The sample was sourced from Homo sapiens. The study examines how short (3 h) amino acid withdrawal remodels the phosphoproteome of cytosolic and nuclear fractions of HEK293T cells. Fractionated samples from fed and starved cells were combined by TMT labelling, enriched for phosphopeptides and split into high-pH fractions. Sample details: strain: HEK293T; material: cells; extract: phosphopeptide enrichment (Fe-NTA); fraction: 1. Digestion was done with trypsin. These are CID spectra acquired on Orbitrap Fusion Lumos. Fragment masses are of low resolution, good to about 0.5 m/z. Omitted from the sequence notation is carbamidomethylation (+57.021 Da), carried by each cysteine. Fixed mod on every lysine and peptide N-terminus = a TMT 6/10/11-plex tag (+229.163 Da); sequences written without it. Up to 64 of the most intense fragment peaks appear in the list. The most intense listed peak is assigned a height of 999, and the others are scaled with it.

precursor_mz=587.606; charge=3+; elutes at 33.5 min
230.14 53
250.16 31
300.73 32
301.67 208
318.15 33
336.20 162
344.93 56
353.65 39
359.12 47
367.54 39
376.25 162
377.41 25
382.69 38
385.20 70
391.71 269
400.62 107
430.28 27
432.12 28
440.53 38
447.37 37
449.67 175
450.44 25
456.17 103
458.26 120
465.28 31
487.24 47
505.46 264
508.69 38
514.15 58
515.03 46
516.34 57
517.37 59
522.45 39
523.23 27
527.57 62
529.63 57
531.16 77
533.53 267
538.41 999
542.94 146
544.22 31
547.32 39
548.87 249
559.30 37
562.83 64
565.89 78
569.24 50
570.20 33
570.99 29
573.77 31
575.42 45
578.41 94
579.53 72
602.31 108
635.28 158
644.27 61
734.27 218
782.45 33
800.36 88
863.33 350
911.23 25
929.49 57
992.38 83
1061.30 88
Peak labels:
y1 +K 376.25
y3 +PE 602.31
y3^2 301.67
y5^2 +ES(ph) 449.67
y6^2 +E 514.15
b1 +E 359.12
b3 +M(ox)E 635.28
b4 +V 734.27
b5 +E 863.33
b5^2 432.12
b6 +E 992.38
y2-18 487.24
y4-98^2 336.20
y5-98 800.36
y5-98^2 400.62
y6-98 929.49
y6-98^2 465.28
b7-98^2 531.16
b9-98^2 644.27
y6-18^2 or y2 505.46
y1+i 377.41
Likeliest peptide: EM(ox)EVEES(ph)PEK (very strong, 99%)
Modifications: oxidation on M2 and phosphorylation on S7
Explained intensity: 40%
Cleavages seen: 7 of 9
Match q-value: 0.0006
Protein match: Formin-binding protein 4 (FNBP4, Q8N3X1)
Position in protein: 502-511